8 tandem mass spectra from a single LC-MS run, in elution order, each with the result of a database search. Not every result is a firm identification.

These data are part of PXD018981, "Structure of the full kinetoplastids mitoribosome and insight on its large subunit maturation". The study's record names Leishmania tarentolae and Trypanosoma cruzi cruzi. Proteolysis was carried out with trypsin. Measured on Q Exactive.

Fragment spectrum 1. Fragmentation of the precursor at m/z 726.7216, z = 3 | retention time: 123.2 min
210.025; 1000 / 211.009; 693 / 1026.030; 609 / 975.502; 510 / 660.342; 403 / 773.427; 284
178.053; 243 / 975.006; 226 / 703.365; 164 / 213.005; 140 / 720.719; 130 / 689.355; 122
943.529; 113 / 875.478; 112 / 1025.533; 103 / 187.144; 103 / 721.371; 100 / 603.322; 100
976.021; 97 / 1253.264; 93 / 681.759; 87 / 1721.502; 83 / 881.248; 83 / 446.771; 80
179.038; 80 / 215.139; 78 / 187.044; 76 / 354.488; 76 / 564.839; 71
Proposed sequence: KTAQELNVSLEGIIGTGGGVGR + a sodium ion in place of a proton (+21.982 Da) (site open)
ID confidence: weak
Identified fragments: {"603.322": "y7+", "660.342": "y8+", "703.365": "b13++", "720.719": "prec-H2O+++", "773.427": "y9+", "943.529": "y11+", "975.006": "y20++", "975.502": "y20++ M+1", "1025.533": "y21++"}

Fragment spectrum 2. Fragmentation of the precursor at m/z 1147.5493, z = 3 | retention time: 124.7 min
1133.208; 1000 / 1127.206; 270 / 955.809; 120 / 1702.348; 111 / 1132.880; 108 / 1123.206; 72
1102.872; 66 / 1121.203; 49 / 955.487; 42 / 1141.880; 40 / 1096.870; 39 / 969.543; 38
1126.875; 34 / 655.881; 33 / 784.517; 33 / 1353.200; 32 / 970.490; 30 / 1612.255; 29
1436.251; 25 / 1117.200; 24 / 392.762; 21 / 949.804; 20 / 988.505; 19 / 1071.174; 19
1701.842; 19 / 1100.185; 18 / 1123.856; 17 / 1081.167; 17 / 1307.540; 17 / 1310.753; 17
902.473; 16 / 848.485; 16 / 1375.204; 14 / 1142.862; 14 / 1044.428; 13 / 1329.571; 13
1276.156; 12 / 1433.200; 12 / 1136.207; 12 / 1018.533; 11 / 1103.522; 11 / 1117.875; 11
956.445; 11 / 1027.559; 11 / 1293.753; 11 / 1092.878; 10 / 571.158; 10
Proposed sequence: VSC(cam)ADC(cam)PTPYAKDLEVASQPQVSDVLAVARR and a potassium ion in place of a proton (+37.956 Da), position not fixed by the fragments
ID confidence: weak
Identified fragments: {"392.762": "y7++", "655.881": "y12++", "784.517": "y7+", "848.485": "y16++", "969.543": "y18++", "1141.880": "prec-NH3+++", "1310.753": "y12+"}

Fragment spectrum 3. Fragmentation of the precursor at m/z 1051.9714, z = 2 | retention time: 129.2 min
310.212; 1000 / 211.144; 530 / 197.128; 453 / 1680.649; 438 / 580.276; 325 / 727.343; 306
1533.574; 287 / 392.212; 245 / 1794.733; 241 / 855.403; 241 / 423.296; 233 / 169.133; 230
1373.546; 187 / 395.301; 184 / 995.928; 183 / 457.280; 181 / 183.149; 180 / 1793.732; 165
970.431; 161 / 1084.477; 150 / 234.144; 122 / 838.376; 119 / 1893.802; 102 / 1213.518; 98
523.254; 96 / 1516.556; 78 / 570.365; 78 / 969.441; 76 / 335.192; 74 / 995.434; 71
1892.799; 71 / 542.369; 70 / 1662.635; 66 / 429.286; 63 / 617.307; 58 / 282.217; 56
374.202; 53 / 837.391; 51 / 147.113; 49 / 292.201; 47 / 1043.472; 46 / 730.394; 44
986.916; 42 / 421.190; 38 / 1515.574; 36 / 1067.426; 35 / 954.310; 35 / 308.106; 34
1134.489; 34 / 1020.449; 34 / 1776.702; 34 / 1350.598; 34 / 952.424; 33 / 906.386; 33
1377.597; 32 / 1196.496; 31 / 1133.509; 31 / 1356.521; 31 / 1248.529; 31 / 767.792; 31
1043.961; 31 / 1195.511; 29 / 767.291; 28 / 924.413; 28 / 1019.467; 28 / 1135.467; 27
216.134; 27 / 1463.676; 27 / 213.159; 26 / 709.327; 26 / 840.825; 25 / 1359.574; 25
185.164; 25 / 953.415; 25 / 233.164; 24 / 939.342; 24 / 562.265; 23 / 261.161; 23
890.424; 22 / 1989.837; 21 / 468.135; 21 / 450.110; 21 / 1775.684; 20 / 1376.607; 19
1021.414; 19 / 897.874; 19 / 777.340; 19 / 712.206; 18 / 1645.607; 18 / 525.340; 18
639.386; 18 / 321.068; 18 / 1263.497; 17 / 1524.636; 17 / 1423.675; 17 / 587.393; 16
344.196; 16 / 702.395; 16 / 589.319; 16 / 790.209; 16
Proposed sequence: IPVIFC(cam)C(cam)ENN(deam)QFGMGTSK
ID confidence: moderate
Other possibilities: IPVIFC(cam)C(cam)EN(deam)NQFGMGTSK [very weak]
Too few site-determining ions to place the modification firmly.
Identified fragments (top candidate): {"147.113": "y1+", "169.133": "internal-PV-CO", "183.149": "a2+", "185.164": "internal-VI-CO", "197.128": "internal-PV", "211.144": "b2+", "213.159": "internal-VI", "216.134": "y2-H2O+", "233.164": "internal-IF-CO", "234.144": "y2+", "261.161": "internal-IF", "282.217": "a3+", "292.201": "b3-H2O+", "308.106": "internal-FC(cam)", "310.212": "b3+", "321.068": "internal-C(cam)C(cam)", "335.192": "y3+", "374.202": "y4-H2O+", "392.212": "y4+", "395.301": "a4+", "421.190": "internal-IFC(cam)", "423.296": "b4+", "450.110": "internal-C(cam)C(cam)E", "457.280": "internal-PVIF", "468.135": "internal-FC(cam)C(cam)", "523.254": "y5+", "542.369": "a5+", "562.265": "y6-H2O+", "570.365": "b5+", "580.276": "y6+", "617.307": "internal-PVIFC(cam)", "702.395": "a6+", "709.327": "y7-H2O+", "727.343": "y7+", "730.394": "b6+", "767.291": "y13++", "767.792": "y13++ M+1", "777.340": "internal-PVIFC(cam)C(cam)", "837.391": "y8-H2O+", "838.376": "y8-NH3+", "840.825": "y14++", "855.403": "y8+", "890.424": "b7+", "952.424": "y9-H2O+", "970.431": "y9+", "986.916": "y17-NH3++", "995.434": "y17++", "1019.467": "b8+", "1084.477": "y10+", "1133.509": "b9+", "1195.511": "y11-H2O+", "1196.496": "y11-NH3+", "1213.518": "y11+", "1248.529": "b10+", "1356.521": "y12-NH3+", "1359.574": "b11-NH3+", "1373.546": "y12+", "1376.607": "b11+", "1515.574": "y13-H2O+", "1516.556": "y13-NH3+", "1533.574": "y13+", "1662.635": "y14-H2O+", "1680.649": "y14+", "1776.702": "y15-NH3+", "1793.732": "y15+", "1794.733": "y15+ M+1", "1892.799": "y16+", "1893.802": "y16+ M+1", "1989.837": "y17+"}

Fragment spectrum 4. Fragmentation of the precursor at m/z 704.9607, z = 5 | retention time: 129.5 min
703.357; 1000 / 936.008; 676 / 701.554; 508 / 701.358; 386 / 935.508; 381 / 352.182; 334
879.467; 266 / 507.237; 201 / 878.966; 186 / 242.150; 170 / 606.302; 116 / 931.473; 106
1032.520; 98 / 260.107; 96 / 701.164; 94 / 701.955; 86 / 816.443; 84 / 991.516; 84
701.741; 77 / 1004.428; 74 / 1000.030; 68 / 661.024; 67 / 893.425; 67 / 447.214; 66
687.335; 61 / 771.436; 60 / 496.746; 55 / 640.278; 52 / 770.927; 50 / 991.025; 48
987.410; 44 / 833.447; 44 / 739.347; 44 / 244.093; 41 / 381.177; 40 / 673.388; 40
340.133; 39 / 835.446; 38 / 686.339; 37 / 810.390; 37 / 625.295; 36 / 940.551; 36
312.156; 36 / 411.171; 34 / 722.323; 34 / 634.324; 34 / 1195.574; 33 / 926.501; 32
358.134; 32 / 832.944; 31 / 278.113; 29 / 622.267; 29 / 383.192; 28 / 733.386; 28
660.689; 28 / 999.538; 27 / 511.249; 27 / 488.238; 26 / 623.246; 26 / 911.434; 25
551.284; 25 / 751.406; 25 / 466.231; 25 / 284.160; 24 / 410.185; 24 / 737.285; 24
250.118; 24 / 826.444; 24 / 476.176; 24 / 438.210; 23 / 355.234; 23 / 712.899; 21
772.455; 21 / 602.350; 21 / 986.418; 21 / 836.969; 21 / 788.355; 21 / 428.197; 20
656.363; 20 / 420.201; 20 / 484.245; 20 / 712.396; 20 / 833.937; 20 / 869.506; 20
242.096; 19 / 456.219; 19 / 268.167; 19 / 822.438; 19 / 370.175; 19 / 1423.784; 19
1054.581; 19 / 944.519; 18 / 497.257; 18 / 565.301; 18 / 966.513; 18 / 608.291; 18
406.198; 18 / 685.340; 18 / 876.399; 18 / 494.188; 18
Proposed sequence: QMPAPDVATVAATSKLTP(ox)AVNENYTDIPVSNMR isolated at M+3
ID confidence: strong
Formula: C150H245N41O52S2
Identified fragments: {"242.096": "b2-H2O+", "242.150": "internal-VAA", "260.107": "b2+", "284.160": "internal-P(ox)AV", "312.156": "internal-PDV", "340.133": "b3-NH3+", "352.182": "y6++", "358.134": "internal-NEN", "381.177": "internal-PAPD", "383.192": "internal-APDV", "410.185": "b4-H2O+", "411.171": "b4-NH3+", "420.201": "y3+", "428.197": "b4+", "466.231": "y8++", "484.245": "internal-PDVAT", "494.188": "internal-NYTD", "507.237": "y4+", "551.284": "internal-PAPDVA", "606.302": "y5+", "622.267": "b6-H2O+", "623.246": "b6-NH3+", "640.278": "b6+", "685.340": "y6-H2O+", "686.339": "y6-NH3+", "703.357": "y6+", "722.323": "b7-NH3+", "739.347": "b7+", "810.390": "b8+", "816.443": "y7+", "832.944": "b17-H2O++", "833.447": "b17-H2O++ M+1", "893.425": "b9-H2O+", "911.434": "b9+", "931.473": "y8+", "1032.520": "y9+", "1195.574": "y10+"}

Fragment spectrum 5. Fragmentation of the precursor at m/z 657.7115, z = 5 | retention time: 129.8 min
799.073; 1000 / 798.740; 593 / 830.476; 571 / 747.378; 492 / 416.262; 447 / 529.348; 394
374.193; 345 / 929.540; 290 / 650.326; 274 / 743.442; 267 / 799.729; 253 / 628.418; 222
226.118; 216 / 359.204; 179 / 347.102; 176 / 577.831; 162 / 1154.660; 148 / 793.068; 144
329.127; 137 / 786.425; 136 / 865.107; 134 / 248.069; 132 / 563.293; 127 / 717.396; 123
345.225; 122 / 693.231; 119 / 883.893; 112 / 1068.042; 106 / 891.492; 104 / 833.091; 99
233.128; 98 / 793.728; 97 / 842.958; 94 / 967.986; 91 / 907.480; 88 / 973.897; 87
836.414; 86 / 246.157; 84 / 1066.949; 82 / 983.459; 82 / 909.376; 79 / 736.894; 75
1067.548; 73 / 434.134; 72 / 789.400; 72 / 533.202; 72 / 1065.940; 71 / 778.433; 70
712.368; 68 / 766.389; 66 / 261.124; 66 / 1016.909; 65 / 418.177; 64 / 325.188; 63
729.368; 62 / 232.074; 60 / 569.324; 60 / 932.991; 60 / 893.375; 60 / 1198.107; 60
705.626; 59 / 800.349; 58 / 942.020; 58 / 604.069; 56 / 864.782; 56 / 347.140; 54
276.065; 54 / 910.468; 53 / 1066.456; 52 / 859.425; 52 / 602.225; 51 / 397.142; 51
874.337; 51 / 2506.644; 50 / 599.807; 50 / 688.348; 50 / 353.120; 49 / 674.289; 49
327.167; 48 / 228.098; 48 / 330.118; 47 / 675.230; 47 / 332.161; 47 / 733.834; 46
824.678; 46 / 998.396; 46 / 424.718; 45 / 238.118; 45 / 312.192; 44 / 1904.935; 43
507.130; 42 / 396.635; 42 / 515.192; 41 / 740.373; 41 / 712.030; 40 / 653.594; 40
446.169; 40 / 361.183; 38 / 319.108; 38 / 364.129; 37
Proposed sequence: VSC(cam)ADC(cam)PTPYAKDLEVASQPQVSDVLAVAR plus a calcium ion in place of two protons (+37.947 Da), site not determined
ID confidence: strong
Protein match: Pyruvate dehydrogenase E1 component subunit beta (C3747_20g79, A0A2V2XA32)
Identified fragments: {"246.157": "y2+", "319.108": "internal-SC(cam)A", "325.188": "internal-PQV", "329.127": "b3-H2O+", "332.161": "internal-PYA", "345.225": "y3+", "347.102": "internal-C(cam)AD", "347.140": "b3+", "416.262": "y4+", "418.177": "b4+", "434.134": "internal-SC(cam)AD", "507.130": "internal-C(cam)ADC(cam)", "515.192": "b5-H2O+", "529.348": "y5+", "533.202": "b5+", "569.324": "y11-NH3++", "577.831": "y11++", "628.418": "y6+", "675.230": "b6-H2O+", "688.348": "y19+++", "693.231": "b6+", "712.030": "y20+++", "712.368": "y20+++ M+1", "743.442": "y7+", "766.389": "y21+++", "798.740": "y22+++", "799.073": "y22+++ M+1", "830.476": "y8+", "864.782": "y24+++", "891.492": "y17++", "929.540": "y9+", "967.986": "y18++", "1065.940": "b19++", "1067.548": "y20++", "1068.042": "y20++ M+1", "1154.660": "y11+"}

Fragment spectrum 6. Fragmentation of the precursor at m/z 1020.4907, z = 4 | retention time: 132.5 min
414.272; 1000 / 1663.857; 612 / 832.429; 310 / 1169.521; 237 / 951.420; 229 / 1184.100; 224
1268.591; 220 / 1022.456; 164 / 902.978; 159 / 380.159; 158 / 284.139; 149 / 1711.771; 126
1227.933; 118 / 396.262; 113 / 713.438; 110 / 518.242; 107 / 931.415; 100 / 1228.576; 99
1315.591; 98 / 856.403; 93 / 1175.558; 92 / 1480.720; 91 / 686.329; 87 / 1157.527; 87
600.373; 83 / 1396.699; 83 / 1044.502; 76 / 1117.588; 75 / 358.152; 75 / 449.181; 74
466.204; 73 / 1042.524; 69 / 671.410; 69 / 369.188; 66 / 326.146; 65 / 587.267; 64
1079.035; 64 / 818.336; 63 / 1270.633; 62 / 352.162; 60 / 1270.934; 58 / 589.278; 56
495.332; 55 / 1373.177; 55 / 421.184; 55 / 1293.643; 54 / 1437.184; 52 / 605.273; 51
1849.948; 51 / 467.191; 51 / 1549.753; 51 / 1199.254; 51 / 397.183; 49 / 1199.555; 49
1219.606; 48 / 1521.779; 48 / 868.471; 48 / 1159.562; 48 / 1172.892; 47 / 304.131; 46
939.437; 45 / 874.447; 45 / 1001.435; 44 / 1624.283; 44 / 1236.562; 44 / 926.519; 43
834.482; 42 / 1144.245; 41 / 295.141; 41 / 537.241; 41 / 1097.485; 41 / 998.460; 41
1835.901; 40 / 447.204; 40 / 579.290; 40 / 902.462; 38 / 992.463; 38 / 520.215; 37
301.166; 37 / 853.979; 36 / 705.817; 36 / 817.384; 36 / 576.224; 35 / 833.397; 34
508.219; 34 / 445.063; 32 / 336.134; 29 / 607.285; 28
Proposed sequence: GPNGASAGVAAQHSQC(cam)FAPWYASVPGLKVFAPYNSEDAR isolated at M+1
ID confidence: strong
Formula: C182H265N51O55S
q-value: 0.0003
Identified fragments: {"284.139": "internal-PW", "326.146": "b4+", "369.188": "a5+", "380.159": "b5-NH3+", "396.262": "internal-PGLK", "397.183": "b5+", "447.204": "internal-PWY", "466.204": "b6-H2O+", "467.191": "b6-NH3+", "495.332": "internal-PGLKV", "508.219": "internal-WYAS", "518.242": "internal-APWY", "537.241": "b7-H2O+", "605.273": "internal-PWYAS", "832.429": "y15++", "951.420": "y8+", "1022.456": "y9+", "1042.524": "y19++", "1169.521": "y10+", "1175.558": "y21-NH3++", "1184.100": "y21++", "1199.555": "b24-NH3++", "1219.606": "y22++", "1227.933": "y34+++", "1268.591": "y11+", "1270.633": "y36+++", "1315.591": "b15-H2O+", "1373.177": "y24++", "1396.699": "y12+", "1437.184": "y25++", "1480.720": "y26++", "1549.753": "y14-NH3+", "1663.857": "y15+", "1711.771": "b18+", "1849.948": "y17+"}

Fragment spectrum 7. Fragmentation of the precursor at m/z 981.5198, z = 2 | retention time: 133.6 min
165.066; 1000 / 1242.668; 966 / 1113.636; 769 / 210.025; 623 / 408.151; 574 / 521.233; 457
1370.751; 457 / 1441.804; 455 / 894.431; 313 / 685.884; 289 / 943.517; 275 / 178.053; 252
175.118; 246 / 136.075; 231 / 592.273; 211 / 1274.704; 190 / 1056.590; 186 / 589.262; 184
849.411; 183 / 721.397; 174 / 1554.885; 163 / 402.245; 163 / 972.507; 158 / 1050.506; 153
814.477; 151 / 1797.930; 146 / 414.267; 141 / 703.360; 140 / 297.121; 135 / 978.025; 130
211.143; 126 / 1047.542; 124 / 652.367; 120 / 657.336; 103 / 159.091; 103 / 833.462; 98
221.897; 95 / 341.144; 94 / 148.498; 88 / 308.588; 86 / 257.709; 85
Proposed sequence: AADQLAKEGIEAEVINLR and a sodium ion in place of a proton (+21.982 Da), position not fixed by the fragments
ID confidence: strong
Identified fragments: {"175.118": "y1+", "402.245": "y3+", "408.151": "b4+", "521.233": "b5+", "592.273": "b6+", "685.884": "y12++", "721.397": "y13++", "814.477": "y7+", "833.462": "y15-NH3++", "849.411": "b8+", "943.517": "y8+", "972.507": "prec-H2O++", "1056.590": "y9+", "1113.636": "y10+", "1242.668": "y11+", "1370.751": "y12+", "1441.804": "y13+", "1554.885": "y14+"}

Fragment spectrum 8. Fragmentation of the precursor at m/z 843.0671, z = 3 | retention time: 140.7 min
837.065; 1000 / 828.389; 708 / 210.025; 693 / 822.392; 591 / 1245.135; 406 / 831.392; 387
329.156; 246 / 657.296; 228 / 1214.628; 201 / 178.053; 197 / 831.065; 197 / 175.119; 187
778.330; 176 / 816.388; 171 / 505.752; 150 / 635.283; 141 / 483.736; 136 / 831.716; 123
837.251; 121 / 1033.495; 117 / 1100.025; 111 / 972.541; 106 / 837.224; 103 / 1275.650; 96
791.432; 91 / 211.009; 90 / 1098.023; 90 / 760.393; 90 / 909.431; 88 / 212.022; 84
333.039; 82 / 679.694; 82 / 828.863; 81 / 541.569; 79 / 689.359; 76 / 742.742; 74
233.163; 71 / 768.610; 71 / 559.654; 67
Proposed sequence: RGDYIPGLQVDGMDVLAVQEGTR + a calcium ion in place of two protons (+37.947 Da) (site open)
ID confidence: weak
Identified fragments: {"175.119": "y1+", "329.156": "b3+", "657.296": "y12++", "689.359": "y6+", "760.393": "y7+", "778.330": "b14++", "837.065": "prec-H2O+++", "972.541": "y9+", "1033.495": "b19++", "1098.023": "b20++", "1100.025": "y20++", "1214.628": "b11+"}